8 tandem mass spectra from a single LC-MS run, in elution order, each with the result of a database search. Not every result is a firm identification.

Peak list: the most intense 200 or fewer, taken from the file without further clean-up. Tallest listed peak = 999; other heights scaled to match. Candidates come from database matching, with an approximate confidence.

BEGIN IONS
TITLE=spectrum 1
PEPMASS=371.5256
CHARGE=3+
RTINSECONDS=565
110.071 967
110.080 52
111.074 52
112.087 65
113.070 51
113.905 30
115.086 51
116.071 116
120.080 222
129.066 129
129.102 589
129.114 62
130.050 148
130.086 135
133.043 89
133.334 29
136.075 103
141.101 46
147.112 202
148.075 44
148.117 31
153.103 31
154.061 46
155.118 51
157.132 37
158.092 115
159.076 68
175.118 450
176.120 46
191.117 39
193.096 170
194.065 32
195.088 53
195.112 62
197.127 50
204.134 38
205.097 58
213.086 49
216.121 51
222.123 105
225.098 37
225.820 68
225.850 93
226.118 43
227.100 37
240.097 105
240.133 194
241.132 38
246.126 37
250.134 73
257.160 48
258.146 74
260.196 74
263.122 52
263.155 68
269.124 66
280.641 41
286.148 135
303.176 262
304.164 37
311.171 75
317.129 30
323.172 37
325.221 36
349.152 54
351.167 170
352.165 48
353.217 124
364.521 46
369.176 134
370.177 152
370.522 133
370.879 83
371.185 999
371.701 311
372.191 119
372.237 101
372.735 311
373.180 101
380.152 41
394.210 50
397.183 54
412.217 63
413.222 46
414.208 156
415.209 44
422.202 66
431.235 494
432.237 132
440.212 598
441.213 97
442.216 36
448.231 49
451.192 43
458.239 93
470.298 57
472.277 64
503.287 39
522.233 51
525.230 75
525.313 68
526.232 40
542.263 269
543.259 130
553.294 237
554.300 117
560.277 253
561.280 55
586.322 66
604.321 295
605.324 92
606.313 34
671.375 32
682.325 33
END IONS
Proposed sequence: E[-18.0106]KEALEQQR
Confidence in the match: 50%
Could also be: EKE[-18.0106]ALEQQR, 40%
Localization is not certain.
Protein: SWI/SNF complex subunit SMARCC1 (SMARCC1, Q92922)
Fragment assignments, assuming the first: 112.087 -> imm. R-NH3 | 129.114 -> imm. R | 158.092 -> y1-NH3 | 175.118 -> y1 | 176.120 -> y1 isotope | 216.121 -> y3++ | 222.123 -> b2-H2O | 240.133 -> b2 | 280.641 -> y4++ | 286.148 -> y2-NH3 | 303.176 -> y2 | 351.167 -> b3-H2O | 369.176 -> b3 | 412.217 -> a4 | 413.222 -> y3-H2O | 414.208 -> y3-NH3 | 415.209 -> y3-NH3 isotope | 422.202 -> b4-H2O | 431.235 -> y3 | 432.237 -> y3 isotope | 440.212 -> b4 | 441.213 -> b4 isotope | 442.216 -> b4 2nd isotope | 542.263 -> y4-H2O | 553.294 -> b5 | 554.300 -> b5 isotope | 560.277 -> y4 | 561.280 -> y4 isotope

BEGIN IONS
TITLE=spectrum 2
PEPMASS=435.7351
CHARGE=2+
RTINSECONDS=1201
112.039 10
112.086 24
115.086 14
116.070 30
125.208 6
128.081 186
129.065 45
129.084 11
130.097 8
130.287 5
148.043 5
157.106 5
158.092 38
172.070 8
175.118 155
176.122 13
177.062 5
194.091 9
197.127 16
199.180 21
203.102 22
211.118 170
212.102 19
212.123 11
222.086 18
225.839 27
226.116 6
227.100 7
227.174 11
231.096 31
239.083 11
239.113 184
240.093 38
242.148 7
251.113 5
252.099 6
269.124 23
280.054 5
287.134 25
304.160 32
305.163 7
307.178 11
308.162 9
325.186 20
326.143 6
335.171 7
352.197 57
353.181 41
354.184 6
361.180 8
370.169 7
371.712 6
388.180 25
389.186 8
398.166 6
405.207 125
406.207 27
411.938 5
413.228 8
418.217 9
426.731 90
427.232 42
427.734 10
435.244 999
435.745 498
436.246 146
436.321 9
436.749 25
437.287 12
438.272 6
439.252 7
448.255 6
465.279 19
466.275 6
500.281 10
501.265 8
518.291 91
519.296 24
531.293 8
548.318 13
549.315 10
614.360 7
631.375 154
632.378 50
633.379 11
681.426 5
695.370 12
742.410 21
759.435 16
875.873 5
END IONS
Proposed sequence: Q[-17.0265]QLLTER
Confidence in the match: 65%
Could also be: QQ[-17.0265]LLTER, 10%
Localization is not certain.
Fragment assignments, assuming the first: 112.086 -> imm. R-NH3 | 157.106 -> y1-H2O | 158.092 -> y1-NH3 | 175.118 -> y1 | 176.122 -> y1 isotope | 199.180 -> internal LL-CO | 203.102 -> internal TE-CO | 212.102 -> a2 | 222.086 -> b2-H2O | 227.174 -> internal LL | 231.096 -> internal TE | 242.148 -> internal QL | 287.134 -> y2-NH3 | 304.160 -> y2 | 305.163 -> y2 isotope | 325.186 -> a3 | 335.171 -> b3-H2O | 353.181 -> b3 | 354.184 -> b3 isotope | 388.180 -> y3-NH3 | 389.186 -> y3-NH3 isotope | 405.207 -> y3 | 406.207 -> y3 isotope | 426.731 -> precursor-H2O++ | 427.232 -> precursor-H2O++ isotope | 427.734 -> precursor-H2O++ 2nd isotope | 448.255 -> b4-H2O | 500.281 -> y4-H2O | 501.265 -> y4-NH3 | 518.291 -> y4 | 519.296 -> y4 isotope | 631.375 -> y5 | 632.378 -> y5 isotope | 633.379 -> y5 2nd isotope | 742.410 -> y6-NH3 | 759.435 -> y6

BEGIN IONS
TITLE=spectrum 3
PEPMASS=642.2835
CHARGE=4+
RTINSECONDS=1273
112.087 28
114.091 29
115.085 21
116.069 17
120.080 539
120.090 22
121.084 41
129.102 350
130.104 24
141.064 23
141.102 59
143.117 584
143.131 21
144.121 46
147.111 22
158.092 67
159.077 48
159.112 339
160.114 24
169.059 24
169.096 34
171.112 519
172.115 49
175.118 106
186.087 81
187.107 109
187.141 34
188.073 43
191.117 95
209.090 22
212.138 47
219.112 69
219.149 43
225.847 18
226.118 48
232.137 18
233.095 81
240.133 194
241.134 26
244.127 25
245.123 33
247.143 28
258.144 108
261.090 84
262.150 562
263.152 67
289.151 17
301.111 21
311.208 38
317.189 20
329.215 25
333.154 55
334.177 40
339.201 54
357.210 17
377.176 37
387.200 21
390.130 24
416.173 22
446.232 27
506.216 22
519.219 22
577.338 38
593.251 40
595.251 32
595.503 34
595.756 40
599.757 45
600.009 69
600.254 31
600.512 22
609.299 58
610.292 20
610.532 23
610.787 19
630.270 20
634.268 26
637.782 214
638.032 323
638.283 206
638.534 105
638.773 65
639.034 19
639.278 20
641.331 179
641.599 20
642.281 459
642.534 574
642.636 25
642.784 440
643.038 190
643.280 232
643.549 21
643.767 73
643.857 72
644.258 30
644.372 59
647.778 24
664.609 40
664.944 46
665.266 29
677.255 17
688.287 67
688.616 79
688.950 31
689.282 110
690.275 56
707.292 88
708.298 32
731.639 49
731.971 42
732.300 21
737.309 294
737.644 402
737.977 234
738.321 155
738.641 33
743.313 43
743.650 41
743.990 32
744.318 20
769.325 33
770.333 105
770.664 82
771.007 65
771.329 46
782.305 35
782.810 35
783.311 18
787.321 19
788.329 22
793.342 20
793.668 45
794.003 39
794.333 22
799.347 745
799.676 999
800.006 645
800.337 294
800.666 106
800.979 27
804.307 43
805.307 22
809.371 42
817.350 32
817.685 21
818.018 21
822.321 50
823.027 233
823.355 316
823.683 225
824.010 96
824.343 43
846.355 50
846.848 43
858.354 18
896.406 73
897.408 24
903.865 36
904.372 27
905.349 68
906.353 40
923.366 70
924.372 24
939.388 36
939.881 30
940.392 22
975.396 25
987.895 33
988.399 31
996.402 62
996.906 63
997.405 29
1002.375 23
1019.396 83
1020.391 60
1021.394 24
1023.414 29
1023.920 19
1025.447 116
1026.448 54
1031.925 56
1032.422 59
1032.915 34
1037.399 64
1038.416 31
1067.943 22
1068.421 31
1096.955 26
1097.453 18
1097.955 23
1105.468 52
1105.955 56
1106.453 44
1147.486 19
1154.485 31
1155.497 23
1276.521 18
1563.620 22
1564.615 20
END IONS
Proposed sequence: no peptide assigned

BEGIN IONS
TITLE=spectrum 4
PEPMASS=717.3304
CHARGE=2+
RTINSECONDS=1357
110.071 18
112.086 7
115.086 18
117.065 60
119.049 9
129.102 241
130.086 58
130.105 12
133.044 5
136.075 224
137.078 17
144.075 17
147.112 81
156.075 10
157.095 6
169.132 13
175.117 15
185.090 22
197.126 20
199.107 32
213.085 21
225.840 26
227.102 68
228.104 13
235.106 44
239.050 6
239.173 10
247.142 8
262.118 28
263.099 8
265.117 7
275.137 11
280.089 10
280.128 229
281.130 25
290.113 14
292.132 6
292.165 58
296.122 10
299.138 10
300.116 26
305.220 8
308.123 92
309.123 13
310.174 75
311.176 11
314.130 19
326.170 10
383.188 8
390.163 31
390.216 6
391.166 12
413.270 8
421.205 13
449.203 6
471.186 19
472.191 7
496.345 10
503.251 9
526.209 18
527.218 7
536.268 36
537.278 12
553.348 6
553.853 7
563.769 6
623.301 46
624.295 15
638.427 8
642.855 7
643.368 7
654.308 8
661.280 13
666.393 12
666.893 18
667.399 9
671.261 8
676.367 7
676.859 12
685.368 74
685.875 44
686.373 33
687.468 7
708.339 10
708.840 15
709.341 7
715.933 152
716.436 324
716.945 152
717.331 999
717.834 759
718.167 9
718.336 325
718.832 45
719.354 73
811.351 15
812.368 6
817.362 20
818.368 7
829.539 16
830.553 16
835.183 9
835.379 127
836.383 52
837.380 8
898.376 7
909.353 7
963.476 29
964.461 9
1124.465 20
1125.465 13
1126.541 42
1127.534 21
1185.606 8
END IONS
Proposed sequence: [+57.0215]-SYYKPDSPEYK
Confidence in the match: 70%
Could also be: none close
Fragment assignments: 117.065 -> a1 | 129.102 -> y1-H2O | 130.086 -> y1-NH3 | 130.105 -> y1-H2O isotope | 136.075 -> imm. Y | 137.078 -> imm. Y isotope | 147.112 -> y1 | 157.095 -> internal SP-CO | 185.090 -> internal SP | 199.107 -> internal PE-CO | 213.085 -> internal PD | 227.102 -> internal PE | 228.104 -> internal PE isotope | 280.128 -> a2 | 281.130 -> a2 isotope | 290.113 -> b2-H2O | 292.165 -> y2-H2O | 296.122 -> internal SPE-H2O | 300.116 -> internal PDS | 308.123 -> b2 | 309.123 -> b2 isotope | 310.174 -> y2 | 311.176 -> y2 isotope | 314.130 -> internal SPE | 390.163 -> internal PEY | 391.166 -> internal PEY isotope | 421.205 -> y3-H2O | 471.186 -> b3 | 472.191 -> b3 isotope | 526.209 -> internal PDSPE | 527.218 -> internal PDSPE isotope | 536.268 -> y4 | 563.769 -> y9++ | 623.301 -> y5 | 717.331 -> precursor++ | 717.834 -> precursor++ isotope | 718.336 -> precursor++ 2nd isotope | 718.832 -> precursor++ 3rd isotope | 811.351 -> b6 | 817.362 -> y7-H2O | 818.368 -> y7-H2O isotope | 835.379 -> y7 | 836.383 -> y7 isotope | 837.380 -> y7 2nd isotope | 963.476 -> y8 | 1126.541 -> y9

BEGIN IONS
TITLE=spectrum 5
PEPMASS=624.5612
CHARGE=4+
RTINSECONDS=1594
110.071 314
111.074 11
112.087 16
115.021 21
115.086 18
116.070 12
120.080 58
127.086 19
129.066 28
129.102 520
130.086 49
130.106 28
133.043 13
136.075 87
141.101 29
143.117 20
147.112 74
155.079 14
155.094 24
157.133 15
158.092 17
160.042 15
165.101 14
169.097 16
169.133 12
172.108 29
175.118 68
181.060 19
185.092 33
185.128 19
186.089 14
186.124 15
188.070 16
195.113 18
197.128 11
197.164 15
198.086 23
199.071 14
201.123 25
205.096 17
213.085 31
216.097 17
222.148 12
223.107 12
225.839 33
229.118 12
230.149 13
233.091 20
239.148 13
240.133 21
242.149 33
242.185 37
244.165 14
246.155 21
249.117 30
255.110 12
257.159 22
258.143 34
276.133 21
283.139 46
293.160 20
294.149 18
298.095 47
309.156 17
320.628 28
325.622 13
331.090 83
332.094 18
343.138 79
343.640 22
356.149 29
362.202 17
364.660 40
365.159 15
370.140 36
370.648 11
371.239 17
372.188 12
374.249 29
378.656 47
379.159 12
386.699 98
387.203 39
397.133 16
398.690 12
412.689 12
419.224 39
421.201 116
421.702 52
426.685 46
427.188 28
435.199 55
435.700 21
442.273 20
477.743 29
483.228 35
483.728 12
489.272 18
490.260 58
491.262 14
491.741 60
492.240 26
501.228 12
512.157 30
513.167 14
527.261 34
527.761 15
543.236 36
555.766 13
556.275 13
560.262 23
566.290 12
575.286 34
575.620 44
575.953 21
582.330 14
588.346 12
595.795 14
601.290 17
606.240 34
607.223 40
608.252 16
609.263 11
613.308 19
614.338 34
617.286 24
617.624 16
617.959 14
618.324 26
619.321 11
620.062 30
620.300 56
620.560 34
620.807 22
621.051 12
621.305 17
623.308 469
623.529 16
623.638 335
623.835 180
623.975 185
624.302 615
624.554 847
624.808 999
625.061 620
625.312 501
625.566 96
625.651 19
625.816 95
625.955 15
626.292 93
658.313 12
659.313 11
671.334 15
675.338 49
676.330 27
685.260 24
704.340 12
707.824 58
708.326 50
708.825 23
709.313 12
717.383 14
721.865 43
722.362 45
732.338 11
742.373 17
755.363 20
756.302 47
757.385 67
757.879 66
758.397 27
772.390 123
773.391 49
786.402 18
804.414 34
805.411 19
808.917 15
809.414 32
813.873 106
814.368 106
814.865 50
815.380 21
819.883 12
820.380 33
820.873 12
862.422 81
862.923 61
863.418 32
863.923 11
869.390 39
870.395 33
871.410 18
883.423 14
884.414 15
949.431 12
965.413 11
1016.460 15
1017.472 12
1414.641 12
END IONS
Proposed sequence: HC[+57.0215]SK[+57.0215]DALLAGLKQDEPGQAGSQK
Confidence in the match: 45%
Could also be: [+57.0215]-HC[+57.0215]SKDALLAGLKQDEPGQAGSQK, 15%; HC[+57.0215]SKD[+57.0215]ALLAGLKQDEPGQAGSQK, 10%
Localization is not certain.
Fragment assignments, assuming the first: 110.071 -> imm. H | 111.074 -> imm. H isotope | 129.102 -> y1-H2O | 130.086 -> y1-NH3 | 130.106 -> y1-H2O isotope | 133.043 -> imm. C(cam) | 147.112 -> y1 | 198.086 -> internal AGS-H2O | 216.097 -> internal AGS | 242.149 -> internal LAG | 257.159 -> y2-H2O | 258.143 -> y2-NH3 | 283.139 -> internal PGQ | 298.095 -> b2 | 343.138 -> b5++ | 343.640 -> b5++ isotope | 362.202 -> y3 | 370.140 -> b6-NH3++ | 372.188 -> internal K[+57.0215]DA | 378.656 -> b6++ | 379.159 -> b6++ isotope | 386.699 -> y8++ | 387.203 -> y8++ isotope | 419.224 -> y4 | 426.685 -> b7-NH3++ | 427.188 -> b7-NH3++ isotope | 435.199 -> b7++ | 435.700 -> b7++ isotope | 483.228 -> b8-NH3++ | 483.728 -> b8-NH3++ isotope | 490.260 -> y5 | 491.262 -> y5 isotope | 491.741 -> b8++ | 492.240 -> b8++ isotope | 501.228 -> internal KQDE | 527.261 -> b9++ | 527.761 -> b9++ isotope | 555.766 -> b10++ | 575.286 -> b15+++ | 575.620 -> b15+++ isotope | 575.953 -> b15+++ 2nd isotope | 601.290 -> y6-NH3 | 618.324 -> y6 | 620.062 -> precursor-H2O++++ | 620.300 -> precursor-NH3++++ | 658.313 -> y7-NH3 | 675.338 -> y7 | 685.260 -> b5 | 721.865 -> y14++ | 722.362 -> y14++ isotope | 755.363 -> y8-NH3 | 756.302 -> b6 | 757.385 -> y15++ | 772.390 -> y8 | 773.391 -> y8 isotope | 862.422 -> b15++ | 862.923 -> b15++ isotope | 863.418 -> b15++ 2nd isotope | 863.923 -> b15++ 3rd isotope | 869.390 -> b7 | 870.395 -> b7 isotope | 883.423 -> y9-H2O | 884.414 -> y9-NH3 | 1016.460 -> y10 | 1017.472 -> y10 isotope

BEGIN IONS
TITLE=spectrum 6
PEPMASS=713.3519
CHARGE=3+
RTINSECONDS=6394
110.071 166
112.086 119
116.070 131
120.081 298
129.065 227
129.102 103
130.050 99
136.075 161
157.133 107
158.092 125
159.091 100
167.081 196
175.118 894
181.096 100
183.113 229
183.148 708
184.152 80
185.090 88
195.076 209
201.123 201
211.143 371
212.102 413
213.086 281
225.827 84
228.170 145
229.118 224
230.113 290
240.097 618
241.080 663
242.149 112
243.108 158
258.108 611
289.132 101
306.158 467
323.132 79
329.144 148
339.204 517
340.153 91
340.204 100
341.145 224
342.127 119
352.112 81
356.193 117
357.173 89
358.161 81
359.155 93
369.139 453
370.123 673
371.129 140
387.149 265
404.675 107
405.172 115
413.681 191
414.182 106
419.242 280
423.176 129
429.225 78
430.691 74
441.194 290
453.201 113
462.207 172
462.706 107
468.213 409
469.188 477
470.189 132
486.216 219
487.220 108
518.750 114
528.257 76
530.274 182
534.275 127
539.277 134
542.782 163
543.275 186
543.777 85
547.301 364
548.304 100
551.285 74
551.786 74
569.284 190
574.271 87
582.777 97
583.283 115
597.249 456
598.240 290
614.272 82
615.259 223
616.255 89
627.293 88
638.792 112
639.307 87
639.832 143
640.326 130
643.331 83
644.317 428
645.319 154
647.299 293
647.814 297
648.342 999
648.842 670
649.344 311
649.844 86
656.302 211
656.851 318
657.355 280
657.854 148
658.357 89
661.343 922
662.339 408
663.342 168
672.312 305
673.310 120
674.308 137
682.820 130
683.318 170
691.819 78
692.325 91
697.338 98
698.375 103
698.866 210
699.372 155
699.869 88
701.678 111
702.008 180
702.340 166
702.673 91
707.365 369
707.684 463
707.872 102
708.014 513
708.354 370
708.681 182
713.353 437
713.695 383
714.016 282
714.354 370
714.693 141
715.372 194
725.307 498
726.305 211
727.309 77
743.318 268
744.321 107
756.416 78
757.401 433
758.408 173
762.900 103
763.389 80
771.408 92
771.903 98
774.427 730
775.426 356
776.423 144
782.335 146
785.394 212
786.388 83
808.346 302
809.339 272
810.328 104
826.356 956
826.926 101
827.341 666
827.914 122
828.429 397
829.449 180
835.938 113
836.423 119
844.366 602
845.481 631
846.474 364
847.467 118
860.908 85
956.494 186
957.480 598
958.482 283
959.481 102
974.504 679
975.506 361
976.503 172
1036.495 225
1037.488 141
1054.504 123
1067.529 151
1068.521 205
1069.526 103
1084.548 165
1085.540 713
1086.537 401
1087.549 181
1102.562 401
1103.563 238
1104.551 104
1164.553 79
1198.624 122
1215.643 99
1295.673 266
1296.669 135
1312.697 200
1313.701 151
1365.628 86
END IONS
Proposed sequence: no reliable match

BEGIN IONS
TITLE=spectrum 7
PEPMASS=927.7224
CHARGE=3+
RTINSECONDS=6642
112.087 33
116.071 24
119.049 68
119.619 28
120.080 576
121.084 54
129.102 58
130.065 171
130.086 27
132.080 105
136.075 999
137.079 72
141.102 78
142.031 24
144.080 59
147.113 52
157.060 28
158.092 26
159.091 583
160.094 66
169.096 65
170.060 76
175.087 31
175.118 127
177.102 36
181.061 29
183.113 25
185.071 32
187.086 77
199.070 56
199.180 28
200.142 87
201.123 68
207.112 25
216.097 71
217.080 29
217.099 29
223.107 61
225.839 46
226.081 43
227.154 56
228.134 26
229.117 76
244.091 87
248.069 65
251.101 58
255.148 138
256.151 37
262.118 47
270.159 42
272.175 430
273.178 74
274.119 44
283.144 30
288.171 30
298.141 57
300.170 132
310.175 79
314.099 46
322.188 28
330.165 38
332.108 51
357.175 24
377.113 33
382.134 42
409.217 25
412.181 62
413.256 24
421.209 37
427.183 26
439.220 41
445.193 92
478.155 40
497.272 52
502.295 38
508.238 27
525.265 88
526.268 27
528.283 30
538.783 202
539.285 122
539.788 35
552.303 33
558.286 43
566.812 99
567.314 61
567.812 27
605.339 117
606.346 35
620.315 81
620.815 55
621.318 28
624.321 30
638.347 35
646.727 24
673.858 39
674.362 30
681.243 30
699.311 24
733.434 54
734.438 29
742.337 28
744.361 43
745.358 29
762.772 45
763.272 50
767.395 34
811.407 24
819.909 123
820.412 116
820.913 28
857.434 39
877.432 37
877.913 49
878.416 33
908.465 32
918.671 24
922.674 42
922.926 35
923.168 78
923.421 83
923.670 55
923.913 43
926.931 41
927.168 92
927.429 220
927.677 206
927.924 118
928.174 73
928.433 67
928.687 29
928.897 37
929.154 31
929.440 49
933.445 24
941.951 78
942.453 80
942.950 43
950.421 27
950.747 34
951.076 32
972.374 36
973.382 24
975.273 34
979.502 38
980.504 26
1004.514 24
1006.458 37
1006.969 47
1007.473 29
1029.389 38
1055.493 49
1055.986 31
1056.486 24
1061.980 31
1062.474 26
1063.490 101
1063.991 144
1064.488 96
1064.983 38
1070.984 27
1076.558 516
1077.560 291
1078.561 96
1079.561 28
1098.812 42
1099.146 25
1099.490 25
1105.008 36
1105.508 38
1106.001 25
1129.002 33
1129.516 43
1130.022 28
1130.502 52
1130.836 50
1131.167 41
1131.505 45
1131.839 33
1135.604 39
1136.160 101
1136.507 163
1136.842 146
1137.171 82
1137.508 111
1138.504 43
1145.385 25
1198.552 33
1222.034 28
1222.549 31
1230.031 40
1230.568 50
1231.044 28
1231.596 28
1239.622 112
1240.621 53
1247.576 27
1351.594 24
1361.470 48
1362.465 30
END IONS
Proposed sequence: SC[+57.0215]ETS[+79.9663]SQDLGFSYYPAENLIEYK
Confidence in the match: 55%
Could also be: SC[+57.0215]ETSS[+79.9663]QDLGFSYYPAENLIEYK, 40%
Localization is not certain.
Protein: PHD finger protein 10 (PHF10, Q8WUB8)
Fragment assignments, assuming the first: 120.080 -> imm. F | 121.084 -> imm. F isotope | 129.102 -> y1-H2O | 130.086 -> y1-NH3 | 136.075 -> imm. Y | 137.079 -> imm. Y isotope | 147.113 -> y1 | 248.069 -> b2 | 298.141 -> internal PAE | 310.175 -> y2 | 357.175 -> internal QDL | 377.113 -> b3 | 412.181 -> internal PAEN | 421.209 -> y3-H2O | 439.220 -> y3 | 478.155 -> b4 | 525.265 -> internal PAENL | 526.268 -> internal PAENL isotope | 538.783 -> y9++ | 539.285 -> y9++ isotope | 539.788 -> y9++ 2nd isotope | 552.303 -> y4 | 620.315 -> y10++ | 620.815 -> y10++ isotope | 621.318 -> y10++ 2nd isotope | 638.347 -> internal PAENLI | 908.465 -> y7 | 975.273 -> b8 | 979.502 -> y8 | 980.504 -> y8 isotope | 1076.558 -> y9 | 1077.560 -> y9 isotope | 1078.561 -> y9 2nd isotope | 1079.561 -> y9 3rd isotope | 1145.385 -> b10 | 1239.622 -> y10 | 1240.621 -> y10 isotope | 1361.470 -> b12-H2O | 1362.465 -> b12-H2O isotope

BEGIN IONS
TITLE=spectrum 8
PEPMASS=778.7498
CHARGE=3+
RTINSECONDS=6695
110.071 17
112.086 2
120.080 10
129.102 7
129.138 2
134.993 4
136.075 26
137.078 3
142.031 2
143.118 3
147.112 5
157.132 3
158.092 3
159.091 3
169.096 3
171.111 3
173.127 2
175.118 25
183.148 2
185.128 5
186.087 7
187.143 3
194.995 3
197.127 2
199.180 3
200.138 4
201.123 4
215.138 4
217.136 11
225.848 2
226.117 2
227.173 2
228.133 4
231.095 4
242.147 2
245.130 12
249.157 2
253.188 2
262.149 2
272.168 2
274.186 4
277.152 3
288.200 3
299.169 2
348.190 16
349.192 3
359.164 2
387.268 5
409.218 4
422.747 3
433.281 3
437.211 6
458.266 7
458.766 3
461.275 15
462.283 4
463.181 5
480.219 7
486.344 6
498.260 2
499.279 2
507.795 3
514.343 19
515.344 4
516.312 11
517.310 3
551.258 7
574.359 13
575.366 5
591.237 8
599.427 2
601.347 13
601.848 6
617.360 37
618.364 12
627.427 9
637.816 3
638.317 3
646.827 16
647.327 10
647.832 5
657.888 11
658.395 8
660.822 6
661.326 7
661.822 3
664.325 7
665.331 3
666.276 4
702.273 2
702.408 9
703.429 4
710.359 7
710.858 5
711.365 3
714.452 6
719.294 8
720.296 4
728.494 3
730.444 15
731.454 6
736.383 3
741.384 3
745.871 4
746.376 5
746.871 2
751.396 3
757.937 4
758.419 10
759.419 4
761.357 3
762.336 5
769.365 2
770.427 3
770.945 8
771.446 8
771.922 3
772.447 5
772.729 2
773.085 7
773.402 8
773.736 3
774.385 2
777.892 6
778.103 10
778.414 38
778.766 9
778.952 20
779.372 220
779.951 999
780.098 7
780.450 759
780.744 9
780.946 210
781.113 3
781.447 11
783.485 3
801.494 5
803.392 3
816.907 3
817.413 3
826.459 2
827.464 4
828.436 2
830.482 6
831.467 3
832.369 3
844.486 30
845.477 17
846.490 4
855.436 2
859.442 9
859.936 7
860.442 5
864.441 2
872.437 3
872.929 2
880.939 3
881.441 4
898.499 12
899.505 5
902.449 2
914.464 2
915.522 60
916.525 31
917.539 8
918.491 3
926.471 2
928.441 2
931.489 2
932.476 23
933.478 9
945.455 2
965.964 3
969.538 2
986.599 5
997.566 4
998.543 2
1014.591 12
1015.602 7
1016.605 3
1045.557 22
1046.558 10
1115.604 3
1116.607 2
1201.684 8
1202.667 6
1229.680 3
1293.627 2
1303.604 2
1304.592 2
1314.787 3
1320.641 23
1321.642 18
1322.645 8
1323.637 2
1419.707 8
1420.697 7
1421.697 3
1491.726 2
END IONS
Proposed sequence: LAYLLQQTD[-18.0106]EYVANLTELVR
Confidence in the match: 40%
Could also be: LAYLLQQT[-18.0106]DEYVANLTELVR, 30%; LAYLLQQTDE[-18.0106]YVANLTELVR, 15%
Localization is not certain.
Protein: SWI/SNF-related matrix-associated actin-dependent regulator of chromatin subfamily A member 4 (SMARCA4, P51532)
Fragment assignments, assuming the first: 112.086 -> imm. R-NH3 | 136.075 -> imm. Y | 137.078 -> imm. Y isotope | 143.118 -> internal VA-CO | 157.132 -> a2 | 158.092 -> y1-NH3 | 171.111 -> internal VA | 175.118 -> y1 | 185.128 -> b2 | 186.087 -> internal AN | 187.143 -> internal LT-CO | 197.127 -> internal LT-H2O | 199.180 -> internal LL-CO | 200.138 -> internal NL-CO | 215.138 -> internal LT | 227.173 -> internal LL | 228.133 -> internal NL | 231.095 -> internal TE | 242.147 -> internal LQ | 249.157 -> internal YL-CO | 274.186 -> y2 | 277.152 -> internal YL | 299.169 -> internal ANL | 348.190 -> b3 | 349.192 -> b3 isotope | 387.268 -> y3 | 422.747 -> y7++ | 433.281 -> a4 | 458.266 -> y8++ | 458.766 -> y8++ isotope | 461.275 -> b4 | 507.795 -> y9++ | 516.312 -> y4 | 574.359 -> b5 | 575.366 -> b5 isotope | 617.360 -> y5 | 618.364 -> y5 isotope | 730.444 -> y6 | 731.454 -> y6 isotope | 816.907 -> y14++ | 817.413 -> y14++ isotope | 827.464 -> y7-NH3 | 844.486 -> y7 | 880.939 -> y15++ | 881.441 -> y15++ isotope | 898.499 -> y8-NH3 | 899.505 -> y8-NH3 isotope | 915.522 -> y8 | 916.525 -> y8 isotope | 997.566 -> y9-NH3 | 1014.591 -> y9 | 1015.602 -> y9 isotope | 1016.605 -> y9 2nd isotope | 1303.604 -> b11-NH3 | 1320.641 -> b11 | 1321.642 -> b11 isotope | 1322.645 -> b11 2nd isotope | 1323.637 -> b11 3rd isotope | 1419.707 -> b12

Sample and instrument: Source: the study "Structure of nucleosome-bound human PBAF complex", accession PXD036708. Taxonomy: Homo sapiens. Structural study of the recombinant 13-subunit human PBAF chromatin remodeling complex bound to an in vitro acetylated nucleosome in the ADP-BeF3 state. Cross-linking mass spectrometry of the PBAF-nucleosome complex supported cryo-EM model building; the three runs are repeat injections of one cross-linked sample. Sample conditions: strain: Expi293F; material: purified recombinant PBAF complex bound to acetylated nucleosome; treatment: DSS cross-linking with ADP-BeF3. Enzyme used for proteolysis: trypsin. These are HCD spectra acquired on Q Exactive.